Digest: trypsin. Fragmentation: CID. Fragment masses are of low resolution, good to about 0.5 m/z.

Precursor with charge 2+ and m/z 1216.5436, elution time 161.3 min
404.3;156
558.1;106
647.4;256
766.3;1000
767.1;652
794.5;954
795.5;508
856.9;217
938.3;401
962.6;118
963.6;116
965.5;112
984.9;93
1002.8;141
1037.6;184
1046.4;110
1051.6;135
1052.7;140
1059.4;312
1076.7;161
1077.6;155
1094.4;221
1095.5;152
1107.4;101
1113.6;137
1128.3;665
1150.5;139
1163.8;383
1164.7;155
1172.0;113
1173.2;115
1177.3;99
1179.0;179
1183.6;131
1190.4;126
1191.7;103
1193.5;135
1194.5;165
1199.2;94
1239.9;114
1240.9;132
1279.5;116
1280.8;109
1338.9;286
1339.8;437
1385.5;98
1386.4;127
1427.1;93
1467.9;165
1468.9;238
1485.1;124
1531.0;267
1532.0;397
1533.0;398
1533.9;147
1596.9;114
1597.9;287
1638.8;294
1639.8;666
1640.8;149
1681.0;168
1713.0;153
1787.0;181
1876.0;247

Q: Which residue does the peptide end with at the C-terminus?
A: The residue is cysteine (C).

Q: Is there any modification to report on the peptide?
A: Yes, as follows: a TMTpro tag on the N-terminus and carbamidomethylation on C17.

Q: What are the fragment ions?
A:
558.1: y4
965.5: y7
1094.4: y8
1193.5: y9
1638.8: y13
404.3: b1
647.4: b3
794.5: b4
962.6: b6
1076.7: b7
1239.9: b8
1338.9: b9
1467.9: b10
1596.9: b11
795.5: b4 isotope
1095.5: y8 isotope

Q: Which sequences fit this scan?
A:
1) [TMTpro]-VGWFPANYVEEDYSEYC[Carbamidomethyl] [99%]